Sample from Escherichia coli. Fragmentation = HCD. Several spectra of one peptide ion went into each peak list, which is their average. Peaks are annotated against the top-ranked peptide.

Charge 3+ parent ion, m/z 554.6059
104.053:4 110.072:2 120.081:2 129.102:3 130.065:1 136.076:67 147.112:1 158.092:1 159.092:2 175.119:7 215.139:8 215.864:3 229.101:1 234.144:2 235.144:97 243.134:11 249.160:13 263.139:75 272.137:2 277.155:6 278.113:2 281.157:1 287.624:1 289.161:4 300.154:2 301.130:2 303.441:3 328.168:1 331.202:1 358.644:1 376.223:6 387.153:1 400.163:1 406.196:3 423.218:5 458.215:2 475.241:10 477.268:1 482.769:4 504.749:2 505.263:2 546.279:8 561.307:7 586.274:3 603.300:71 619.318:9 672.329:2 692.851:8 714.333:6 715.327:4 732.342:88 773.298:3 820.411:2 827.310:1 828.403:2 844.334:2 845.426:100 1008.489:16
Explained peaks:
mz,ion
175.119,y1
482.769,y8++
619.318,y11++
692.851,y12++
278.113,b3
158.092,y1-NH3
120.081,immonium F
136.076,immonium Y
Best hit: GGYFGTDARNYIATR
Confidence: probable
Formula: C73H108N22O23 | Theoretical neutral mass: 1660.7958 Da